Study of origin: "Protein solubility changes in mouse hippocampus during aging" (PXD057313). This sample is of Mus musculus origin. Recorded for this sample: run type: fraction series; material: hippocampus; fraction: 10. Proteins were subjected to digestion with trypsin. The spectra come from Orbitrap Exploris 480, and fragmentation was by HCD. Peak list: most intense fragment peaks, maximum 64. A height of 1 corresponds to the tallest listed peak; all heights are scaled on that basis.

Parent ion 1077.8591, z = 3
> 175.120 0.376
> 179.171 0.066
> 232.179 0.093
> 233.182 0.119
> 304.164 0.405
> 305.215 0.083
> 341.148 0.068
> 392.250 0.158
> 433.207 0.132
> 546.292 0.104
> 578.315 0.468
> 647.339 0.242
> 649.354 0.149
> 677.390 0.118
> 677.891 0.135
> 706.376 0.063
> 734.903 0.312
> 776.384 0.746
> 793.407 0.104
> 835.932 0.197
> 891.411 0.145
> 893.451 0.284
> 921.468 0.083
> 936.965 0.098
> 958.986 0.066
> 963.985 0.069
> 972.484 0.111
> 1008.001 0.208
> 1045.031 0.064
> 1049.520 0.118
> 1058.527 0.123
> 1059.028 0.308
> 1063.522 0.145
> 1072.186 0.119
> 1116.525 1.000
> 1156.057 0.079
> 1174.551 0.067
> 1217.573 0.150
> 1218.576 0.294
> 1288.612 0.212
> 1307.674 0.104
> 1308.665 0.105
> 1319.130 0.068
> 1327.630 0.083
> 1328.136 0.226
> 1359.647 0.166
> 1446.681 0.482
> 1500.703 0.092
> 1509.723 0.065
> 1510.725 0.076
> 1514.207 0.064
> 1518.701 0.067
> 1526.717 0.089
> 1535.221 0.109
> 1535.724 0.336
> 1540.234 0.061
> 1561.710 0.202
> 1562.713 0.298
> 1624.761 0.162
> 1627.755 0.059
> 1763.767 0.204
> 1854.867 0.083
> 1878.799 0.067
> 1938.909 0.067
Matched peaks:
ion	m/z
y1	175.120
y2	304.164
y3	433.207
y4	546.292
y5	647.339
y6	776.384
y7	891.411
y9	1116.525
y10	1217.573
y11	1288.612
y12	1359.647
y13	1446.681
y14	1561.710
y16	1763.767
y17	1878.799
y18++	1156.057
y22++	1327.630
b1	392.250
b3	578.315
b4	649.354
b5	706.376
b6	793.407
b7	921.468
b8++	677.390
b9++	734.903
b11++	835.932
b12++	893.451
b13++	936.965
b14++	972.484
b15++	1008.001
b16++	1058.527
b16-H2O++	1049.520
prec-NH3+++	1072.186
PQD internal	341.148
cleaved tag	305.215
b8++ 13C	677.891
b16++ 13C	1059.028
y22++ 13C	1328.136
y14 13C	1562.713
Candidate sequences:
1. (tmtpro)-SADAGSQK(tmtpro)DSDDSAATPQDETIEER 0.99
PTMs: a TMTpro tag on the N-terminus and a TMTpro tag on K8
Molecular formula: C118[13C]14H213N33[15N]4O56
Error: +7.6 ppm
Explained intensity: 77%
Bonds covered: 21 of 24
Source protein: Triple functional domain protein (Trio, Q0KL02)
Species: Mus musculus
Order taken from the database: A2-D3, S10-D11, P17-Q18